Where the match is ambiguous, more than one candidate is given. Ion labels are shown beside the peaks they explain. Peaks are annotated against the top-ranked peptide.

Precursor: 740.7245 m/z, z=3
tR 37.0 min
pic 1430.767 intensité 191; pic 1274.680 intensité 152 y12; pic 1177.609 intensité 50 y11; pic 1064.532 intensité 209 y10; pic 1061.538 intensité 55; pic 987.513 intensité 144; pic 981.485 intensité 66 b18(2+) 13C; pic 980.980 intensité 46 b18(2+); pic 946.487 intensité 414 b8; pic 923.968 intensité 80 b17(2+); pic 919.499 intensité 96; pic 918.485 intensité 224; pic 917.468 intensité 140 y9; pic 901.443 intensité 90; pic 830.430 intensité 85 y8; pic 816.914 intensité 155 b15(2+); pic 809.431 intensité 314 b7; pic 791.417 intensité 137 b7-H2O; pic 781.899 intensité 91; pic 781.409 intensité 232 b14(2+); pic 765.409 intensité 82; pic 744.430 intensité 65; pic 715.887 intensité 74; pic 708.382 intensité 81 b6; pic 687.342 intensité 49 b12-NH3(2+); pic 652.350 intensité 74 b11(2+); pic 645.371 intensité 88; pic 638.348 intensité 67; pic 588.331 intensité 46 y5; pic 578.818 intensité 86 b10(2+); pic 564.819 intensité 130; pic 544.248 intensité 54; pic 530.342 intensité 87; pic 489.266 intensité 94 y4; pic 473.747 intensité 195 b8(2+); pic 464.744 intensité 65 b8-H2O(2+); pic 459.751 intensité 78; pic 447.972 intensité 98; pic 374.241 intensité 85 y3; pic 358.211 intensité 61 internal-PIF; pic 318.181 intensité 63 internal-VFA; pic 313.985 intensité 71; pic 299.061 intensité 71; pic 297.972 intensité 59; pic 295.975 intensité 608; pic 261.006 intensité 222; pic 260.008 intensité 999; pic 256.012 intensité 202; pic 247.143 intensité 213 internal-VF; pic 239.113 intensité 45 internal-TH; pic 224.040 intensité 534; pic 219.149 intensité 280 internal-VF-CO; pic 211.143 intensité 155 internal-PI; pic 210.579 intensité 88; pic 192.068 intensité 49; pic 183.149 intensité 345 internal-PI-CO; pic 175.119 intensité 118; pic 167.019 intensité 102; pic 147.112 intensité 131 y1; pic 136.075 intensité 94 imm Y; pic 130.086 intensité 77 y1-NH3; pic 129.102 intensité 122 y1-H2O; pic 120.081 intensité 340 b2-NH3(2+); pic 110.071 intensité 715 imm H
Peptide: RVFAYATHPIFSGNAVDNIK 99%
Elemental formula: C102H154N28O28
Theoretical neutral mass: 2219.1487 Da
Matched intensity: 53%
Cleavages seen: 13 of 19
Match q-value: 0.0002

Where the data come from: The protease here was trypsin. MS used: Q Exactive HF.